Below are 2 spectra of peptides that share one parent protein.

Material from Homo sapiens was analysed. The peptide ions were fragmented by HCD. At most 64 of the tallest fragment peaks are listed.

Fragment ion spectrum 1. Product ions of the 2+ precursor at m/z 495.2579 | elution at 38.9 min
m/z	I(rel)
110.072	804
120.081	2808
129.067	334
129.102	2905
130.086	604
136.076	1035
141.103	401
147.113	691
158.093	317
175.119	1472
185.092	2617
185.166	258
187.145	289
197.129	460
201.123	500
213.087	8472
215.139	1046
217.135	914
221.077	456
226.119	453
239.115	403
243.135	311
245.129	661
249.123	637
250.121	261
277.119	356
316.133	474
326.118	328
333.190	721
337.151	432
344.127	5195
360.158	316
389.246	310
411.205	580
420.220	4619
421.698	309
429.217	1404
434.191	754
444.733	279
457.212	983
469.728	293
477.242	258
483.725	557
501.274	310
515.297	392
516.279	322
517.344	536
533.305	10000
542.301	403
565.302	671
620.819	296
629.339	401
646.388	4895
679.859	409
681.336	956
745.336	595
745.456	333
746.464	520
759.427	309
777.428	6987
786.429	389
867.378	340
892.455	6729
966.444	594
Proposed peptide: PDMILSASR (0.99)
Annotation: 158.09 is y1-NH3 | 175.12 is y1 | 185.09 is a2 | 201.12 is internal LS | 213.09 is b2 | 316.13 is a3 | 326.12 is b3-H2O | 333.19 is y3 | 344.13 is b3 | 360.16 is internal DMI | 420.22 is y4 | 429.22 is a4 | 457.21 is b4 | 515.30 is y5-H2O | 516.28 is y5-NH3 | 533.31 is y5 | 646.39 is y6 | 777.43 is y7 | 892.46 is y8

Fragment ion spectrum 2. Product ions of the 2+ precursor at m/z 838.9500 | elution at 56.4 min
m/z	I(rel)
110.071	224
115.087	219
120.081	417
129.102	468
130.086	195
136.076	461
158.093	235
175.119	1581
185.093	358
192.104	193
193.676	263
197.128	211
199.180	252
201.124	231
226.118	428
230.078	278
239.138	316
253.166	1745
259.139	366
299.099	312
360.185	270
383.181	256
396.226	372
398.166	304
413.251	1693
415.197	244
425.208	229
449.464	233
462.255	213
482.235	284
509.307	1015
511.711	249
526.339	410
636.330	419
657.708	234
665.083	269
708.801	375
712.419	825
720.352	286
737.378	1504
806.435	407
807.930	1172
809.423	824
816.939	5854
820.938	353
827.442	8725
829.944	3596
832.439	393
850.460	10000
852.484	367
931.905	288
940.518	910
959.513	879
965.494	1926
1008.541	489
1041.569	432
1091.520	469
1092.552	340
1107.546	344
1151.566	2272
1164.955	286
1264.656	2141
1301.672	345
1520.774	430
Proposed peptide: (+42.01)-TLRLWDLTTGTTTR (0.99)
Annotation: 158.09 is y1-NH3 | 175.12 is y1 | 239.14 is b2-H2O | 259.14 is y2-NH3 | 360.19 is y3-NH3 | 396.23 is b3-NH3 | 413.25 is b3 | 415.20 is internal LWD | 462.26 is b7-NH3++ | 509.31 is b4-NH3 | 526.34 is b4 | 636.33 is y6 | 712.42 is b5 | 720.35 is y7-NH3 | 737.38 is y7 | 809.42 is b6-H2O | 827.44 is b6 | 829.94 is p-H2O++ | 832.44 is y8-H2O | 850.46 is y8 | 940.52 is b7 | 965.49 is y9 | 1041.57 is b8 | 1151.57 is y10 | 1264.66 is y11

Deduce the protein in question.
Small ribosomal subunit protein RACK1 (RACK1, P63244).

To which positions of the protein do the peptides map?
PDMILSASR (28-36), TLRLWDLTTGTTTR (86-99).

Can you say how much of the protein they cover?
23 of 317 residues (7%).